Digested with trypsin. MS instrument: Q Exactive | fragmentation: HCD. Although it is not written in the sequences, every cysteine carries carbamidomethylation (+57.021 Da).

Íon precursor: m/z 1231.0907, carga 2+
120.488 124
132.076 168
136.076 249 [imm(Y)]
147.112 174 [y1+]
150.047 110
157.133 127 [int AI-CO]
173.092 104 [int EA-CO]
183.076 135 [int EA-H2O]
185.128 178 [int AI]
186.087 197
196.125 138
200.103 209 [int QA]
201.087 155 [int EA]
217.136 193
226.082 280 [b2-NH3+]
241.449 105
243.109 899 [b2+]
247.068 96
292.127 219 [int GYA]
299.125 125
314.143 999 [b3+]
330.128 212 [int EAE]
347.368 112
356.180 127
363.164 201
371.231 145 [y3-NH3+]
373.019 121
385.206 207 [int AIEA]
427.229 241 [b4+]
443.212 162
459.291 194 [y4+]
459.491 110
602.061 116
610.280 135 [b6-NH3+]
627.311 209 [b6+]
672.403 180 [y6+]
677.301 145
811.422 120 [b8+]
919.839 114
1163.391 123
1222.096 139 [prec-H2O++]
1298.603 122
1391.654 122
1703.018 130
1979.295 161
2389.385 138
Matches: {"NQAIEALAGDAEAEGYADNVAQIK": "90%"}
PTMs: none
Precursor error: -4.1 ppm
Backbone bonds with an ion: 8 of 23